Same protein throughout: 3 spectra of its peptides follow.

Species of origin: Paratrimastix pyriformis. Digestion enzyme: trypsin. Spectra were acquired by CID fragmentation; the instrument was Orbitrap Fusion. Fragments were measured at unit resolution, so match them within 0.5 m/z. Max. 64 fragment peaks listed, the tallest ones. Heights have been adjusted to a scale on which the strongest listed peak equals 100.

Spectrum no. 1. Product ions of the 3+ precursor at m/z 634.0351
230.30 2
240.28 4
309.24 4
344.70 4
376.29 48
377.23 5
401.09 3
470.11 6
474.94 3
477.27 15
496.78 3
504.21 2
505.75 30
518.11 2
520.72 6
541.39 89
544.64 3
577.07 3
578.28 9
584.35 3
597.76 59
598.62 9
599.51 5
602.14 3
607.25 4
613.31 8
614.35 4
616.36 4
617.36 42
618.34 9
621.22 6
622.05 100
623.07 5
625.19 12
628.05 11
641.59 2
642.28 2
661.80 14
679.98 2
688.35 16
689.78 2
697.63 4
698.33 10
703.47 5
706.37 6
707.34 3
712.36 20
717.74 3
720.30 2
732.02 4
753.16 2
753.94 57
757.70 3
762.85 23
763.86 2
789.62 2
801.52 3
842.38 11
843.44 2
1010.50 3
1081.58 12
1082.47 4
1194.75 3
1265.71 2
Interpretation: [+229.1629]-LGQGAADPAALAGTTK[+229.1629] 0.99
Fragment annotation: b10++ at 541.39, b11++ at 597.76, b15-H2O++ at 753.94, y1 at 376.29, y4-H2O at 617.36, b9++ at 505.75, b15++ at 762.85, b14++ at 712.36, y5-H2O at 688.35, y2 at 477.27, b13++ at 661.80, b10 at 1081.58, b7 at 842.38, precursor-H2O+++ at 628.05, y3 at 578.28, y5 at 706.37, y1 isotope at 377.23, b10 isotope at 1082.47, b11 at 1194.75, y6-H2O at 801.52, y5 isotope at 707.34, b9 at 1010.50, b9-H2O++ at 496.78, b7 isotope at 843.44, b12 at 1265.71

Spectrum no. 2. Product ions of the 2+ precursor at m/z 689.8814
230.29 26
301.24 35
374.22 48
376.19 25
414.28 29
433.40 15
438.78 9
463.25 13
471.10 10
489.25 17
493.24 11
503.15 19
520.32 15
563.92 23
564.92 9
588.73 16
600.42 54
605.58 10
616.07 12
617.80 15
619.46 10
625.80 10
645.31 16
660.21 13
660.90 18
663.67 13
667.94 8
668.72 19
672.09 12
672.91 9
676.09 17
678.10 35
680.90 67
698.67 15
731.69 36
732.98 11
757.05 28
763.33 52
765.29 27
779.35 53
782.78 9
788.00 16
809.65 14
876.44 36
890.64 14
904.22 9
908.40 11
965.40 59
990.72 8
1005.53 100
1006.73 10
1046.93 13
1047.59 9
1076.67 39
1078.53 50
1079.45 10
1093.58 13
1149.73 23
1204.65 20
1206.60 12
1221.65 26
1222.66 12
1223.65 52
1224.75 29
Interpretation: [+229.1629]-ALGEYLEAQR 0.99
Fragment annotation: b7 at 1005.53, precursor-H2O++ at 680.90, y8 at 965.40, b4 at 600.42, y6 at 779.35, b5 at 763.33, y9 at 1078.53, y3 at 374.22, b8 at 1076.67, b6 at 876.44, b1 at 301.24, b2 at 414.28, b9 at 1204.65, y4 at 503.15, y7 at 908.40, y9 isotope at 1079.45

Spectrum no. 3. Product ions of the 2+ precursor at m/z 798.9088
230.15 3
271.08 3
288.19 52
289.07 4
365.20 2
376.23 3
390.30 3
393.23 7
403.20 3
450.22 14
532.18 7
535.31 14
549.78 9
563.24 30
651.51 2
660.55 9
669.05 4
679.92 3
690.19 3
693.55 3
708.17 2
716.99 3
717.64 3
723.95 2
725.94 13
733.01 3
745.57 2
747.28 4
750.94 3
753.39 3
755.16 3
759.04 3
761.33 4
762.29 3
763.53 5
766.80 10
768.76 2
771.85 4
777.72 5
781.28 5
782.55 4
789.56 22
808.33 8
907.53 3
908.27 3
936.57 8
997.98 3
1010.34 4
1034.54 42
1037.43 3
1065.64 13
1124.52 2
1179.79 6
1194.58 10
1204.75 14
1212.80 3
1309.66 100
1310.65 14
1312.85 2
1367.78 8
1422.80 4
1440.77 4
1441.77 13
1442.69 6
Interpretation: [+229.1629]-YGLPEFEEDLR 0.99
Fragment annotation: b9 at 1309.66, y2 at 288.19, y8 at 1034.54, b3 at 563.24, b5 at 789.56, y10 at 1204.75, a3 at 535.31, b2 at 450.22, b9 isotope at 1310.65, b7 at 1065.64, b8 at 1194.58, b4 at 660.55, y6 at 808.33, b6 at 936.57, y4 at 532.18, b1 at 393.23, b10 at 1422.80, y3 at 403.20, a1 at 365.20

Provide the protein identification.
Dynein heavy chain, cytoplasmic (PAPYR_1884, A0ABQ8UVI2).